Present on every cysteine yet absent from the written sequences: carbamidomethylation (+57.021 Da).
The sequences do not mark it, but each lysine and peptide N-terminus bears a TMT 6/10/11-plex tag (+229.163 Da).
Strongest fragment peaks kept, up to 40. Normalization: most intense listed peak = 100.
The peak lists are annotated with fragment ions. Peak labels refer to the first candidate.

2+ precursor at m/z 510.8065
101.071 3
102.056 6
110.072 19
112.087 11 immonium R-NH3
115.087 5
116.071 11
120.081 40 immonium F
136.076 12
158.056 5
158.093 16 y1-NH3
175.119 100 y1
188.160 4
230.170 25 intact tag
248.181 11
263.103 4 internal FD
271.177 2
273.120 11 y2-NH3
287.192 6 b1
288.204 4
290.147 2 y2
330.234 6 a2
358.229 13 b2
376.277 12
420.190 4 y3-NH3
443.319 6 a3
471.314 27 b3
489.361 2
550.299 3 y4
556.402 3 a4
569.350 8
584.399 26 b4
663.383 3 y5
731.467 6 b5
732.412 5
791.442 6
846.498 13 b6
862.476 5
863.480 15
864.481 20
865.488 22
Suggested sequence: GALLFDR
Confidence in the match: confident, 99%
Elemental formula: C44[13C]4H78N11[15N]O12; Precursor error: +1.7 ppm; Bonds covered: 6 of 6; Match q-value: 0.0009; Observed mass: 1019.598 Da

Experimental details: The sample material stems from Oreochromis niloticus niloticus. Recorded for this sample: fraction: 5. The peptides come from proteins digested with trypsin. The instrument was Q Exactive, and the fragmentation method was HCD.